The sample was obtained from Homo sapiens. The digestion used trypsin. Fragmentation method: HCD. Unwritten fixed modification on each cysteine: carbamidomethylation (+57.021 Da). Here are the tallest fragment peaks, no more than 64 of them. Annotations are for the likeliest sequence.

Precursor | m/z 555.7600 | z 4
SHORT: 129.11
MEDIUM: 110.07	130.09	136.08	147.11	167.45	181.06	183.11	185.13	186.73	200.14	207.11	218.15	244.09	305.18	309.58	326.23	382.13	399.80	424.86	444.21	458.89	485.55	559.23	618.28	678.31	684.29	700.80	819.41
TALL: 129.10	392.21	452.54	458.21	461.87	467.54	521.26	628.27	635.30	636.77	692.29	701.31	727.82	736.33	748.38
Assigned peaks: 635.30 y6, 129.10 y1-H2O, 636.77 b10++, 692.29 b11-NH3++, 736.33 b12++, 748.38 y7, 392.21 y4, 521.26 y5, 467.54 b11+++, 727.82 b12-NH3++, 628.27 b10-NH3++, 701.31 b11++ iso1, 700.80 b11++, 618.28 y6-NH3, 305.18 y3, 218.15 y2, 130.09 y1-NH3, 147.11 y1, 559.23 b5, 110.07 immonium H, 819.41 y8, 444.21 b4, 200.14 b2, 183.11 b2-NH3, 424.86 b10+++, 185.13 int AL, 382.13 int EDH, 136.08 immonium Y, 244.09 int NE
Assignment: KADEDHYREQQALNESSAK picked at isotope +1 (85%)
Mods: none
Bonds covered: 12 of 18
Organism: Homo sapiens
Residues whose order the peaks leave open: K1-A2, D3-E4, H6-Q10